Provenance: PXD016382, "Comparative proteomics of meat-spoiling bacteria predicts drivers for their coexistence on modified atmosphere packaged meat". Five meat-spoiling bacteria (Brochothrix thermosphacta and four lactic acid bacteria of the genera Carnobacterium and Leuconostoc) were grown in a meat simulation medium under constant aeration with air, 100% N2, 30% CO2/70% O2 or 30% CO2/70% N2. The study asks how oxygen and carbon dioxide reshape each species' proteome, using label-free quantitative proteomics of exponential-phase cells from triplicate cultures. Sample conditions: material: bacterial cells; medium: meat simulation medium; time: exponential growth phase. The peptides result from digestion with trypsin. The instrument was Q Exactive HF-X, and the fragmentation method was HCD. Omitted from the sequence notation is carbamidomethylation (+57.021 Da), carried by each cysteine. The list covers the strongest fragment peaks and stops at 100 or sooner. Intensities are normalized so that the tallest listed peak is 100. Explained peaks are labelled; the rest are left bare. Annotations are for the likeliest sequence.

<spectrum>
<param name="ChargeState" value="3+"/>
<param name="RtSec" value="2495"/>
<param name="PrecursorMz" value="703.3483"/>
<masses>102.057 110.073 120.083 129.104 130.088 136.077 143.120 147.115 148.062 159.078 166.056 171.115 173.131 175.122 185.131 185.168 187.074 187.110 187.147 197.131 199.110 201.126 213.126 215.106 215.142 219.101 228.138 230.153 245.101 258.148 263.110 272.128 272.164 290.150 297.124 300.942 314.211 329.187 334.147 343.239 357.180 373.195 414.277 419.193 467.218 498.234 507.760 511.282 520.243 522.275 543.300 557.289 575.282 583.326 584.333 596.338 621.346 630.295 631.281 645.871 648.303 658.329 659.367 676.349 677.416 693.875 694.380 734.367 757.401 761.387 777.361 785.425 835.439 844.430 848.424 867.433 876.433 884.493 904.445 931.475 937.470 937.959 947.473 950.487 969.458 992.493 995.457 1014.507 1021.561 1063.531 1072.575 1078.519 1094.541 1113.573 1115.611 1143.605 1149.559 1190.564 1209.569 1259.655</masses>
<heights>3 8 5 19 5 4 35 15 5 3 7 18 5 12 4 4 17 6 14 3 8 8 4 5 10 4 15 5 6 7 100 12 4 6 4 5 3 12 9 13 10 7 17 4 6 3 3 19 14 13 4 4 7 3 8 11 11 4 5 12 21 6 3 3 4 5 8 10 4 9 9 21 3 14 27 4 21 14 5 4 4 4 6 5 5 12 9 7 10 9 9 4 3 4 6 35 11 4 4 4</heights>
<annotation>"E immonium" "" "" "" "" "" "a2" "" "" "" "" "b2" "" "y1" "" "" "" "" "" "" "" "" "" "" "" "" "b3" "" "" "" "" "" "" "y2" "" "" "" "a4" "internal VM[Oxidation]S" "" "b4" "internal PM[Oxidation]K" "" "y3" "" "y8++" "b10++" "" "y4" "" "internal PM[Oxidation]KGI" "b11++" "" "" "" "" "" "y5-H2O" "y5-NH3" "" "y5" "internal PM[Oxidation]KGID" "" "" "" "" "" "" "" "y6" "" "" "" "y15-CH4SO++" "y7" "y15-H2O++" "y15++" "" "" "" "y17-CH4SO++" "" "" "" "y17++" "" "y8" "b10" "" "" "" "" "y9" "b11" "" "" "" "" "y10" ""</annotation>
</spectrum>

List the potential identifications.
GLGEPM[Oxidation]KGIDVM[Oxidation]SLQTEDR - very high, 99%

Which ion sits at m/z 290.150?
m/z 290.150 represents y2, namely the last 2 residues (DR), charge 1+.

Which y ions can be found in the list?
y1, y2, y3, y4, y5, y6, y7, y8, y9, y10, y15 and y17.

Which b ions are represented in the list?
b2, b3, b4, b10 and b11.